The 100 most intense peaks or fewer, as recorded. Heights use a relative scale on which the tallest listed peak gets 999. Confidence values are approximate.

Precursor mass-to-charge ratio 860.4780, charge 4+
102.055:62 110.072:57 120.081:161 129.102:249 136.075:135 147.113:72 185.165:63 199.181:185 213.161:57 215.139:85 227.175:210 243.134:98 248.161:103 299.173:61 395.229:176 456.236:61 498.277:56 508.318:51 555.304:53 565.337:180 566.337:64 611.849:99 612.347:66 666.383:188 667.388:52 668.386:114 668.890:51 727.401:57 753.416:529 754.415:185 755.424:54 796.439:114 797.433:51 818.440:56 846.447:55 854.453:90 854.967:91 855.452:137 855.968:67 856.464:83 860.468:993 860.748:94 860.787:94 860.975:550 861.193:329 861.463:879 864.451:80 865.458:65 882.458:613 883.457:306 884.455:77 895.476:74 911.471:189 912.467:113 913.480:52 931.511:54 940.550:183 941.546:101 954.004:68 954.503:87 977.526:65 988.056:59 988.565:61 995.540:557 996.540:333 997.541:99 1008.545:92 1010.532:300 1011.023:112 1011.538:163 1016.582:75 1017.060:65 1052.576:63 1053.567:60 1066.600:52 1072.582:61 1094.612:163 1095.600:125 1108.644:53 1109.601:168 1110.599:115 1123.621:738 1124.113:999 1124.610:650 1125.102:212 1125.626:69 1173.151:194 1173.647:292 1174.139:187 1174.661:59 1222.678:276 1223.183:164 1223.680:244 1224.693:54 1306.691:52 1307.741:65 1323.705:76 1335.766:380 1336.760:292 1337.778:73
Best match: ILITVERDPANLPWKDLGVDVVLESTGLFTK (almost certain, 99%)
Molecular formula: C158H256N38O47 | Mass error: +0.5 ppm | Matched intensity: 62% | Bond coverage: 18 of 30 | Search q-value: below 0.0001 | Source protein: Glyceraldehyde-3-phosphate dehydrogenase (Amuc_1417, B2UKW7) | Residues: 71-101 | Observed mass: 3437.883 Da | Residues whose order the peaks leave open: I3-D8, P9-A10, P13-D16, G18-D20
Assigned peaks:
- b20++ M+1, 1124.113
- b20++, 1123.621
- b20++ M+2, 1124.610
- y8, 882.458
- y9, 995.540
- y7, 753.416
- b12, 1335.766
- y9 M+1, 996.540
- y8 M+1, 883.457
- b21++ M+1, 1173.647
- b12 M+1, 1336.760
- b11, 1222.678
- y1-H2O, 129.102
- b11 M+1, 1223.680
- b20++ M+3, 1125.102
- b2, 227.175
- b21++, 1173.151
- y6, 666.383
- b21++ M+2, 1174.139
- y7 M+1, 754.415
- a2, 199.181
- b8, 940.550
- y5, 565.337
- y3, 395.229
- y10, 1094.612
- imm(F), 120.081
- b12++, 668.386
- y2, 248.161
- b8 M+1, 941.546
- b11++, 611.849
- y9 M+2, 997.541
- int LE, 243.134
- int IT, 215.139
- y8-H2O, 864.451
- y8 M+2, 884.455
- y1, 147.113
- b11++ M+1, 612.347
- y8-H2O M+1, 865.458
- y9-H2O, 977.526
- y5 M+1, 566.337
- y19++, 1052.576
- int VL-CO, 185.165
- imm(E), 102.055
- b17++ M+1, 988.565
- int ANL, 299.173
- b17++, 988.056
- int VL, 213.161
- y9++, 498.277
- b16++, 931.511
- b11 M+2, 1224.693
- y7 M+2, 755.424
- b10, 1108.644
- y6 M+1, 667.388
- y4, 508.318
- b12++ M+1, 668.890

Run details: Biological source: Akkermansia muciniphila ATCC BAA-835. Experimental condition: strain: MucT (ATCC BAA-835); material: cells; medium: basal medium; treatment: vehicle control; time: 12 h. Protein digestion was performed with trypsin. Mass spectrometer: Orbitrap Exploris 480. Fragmentation method: HCD.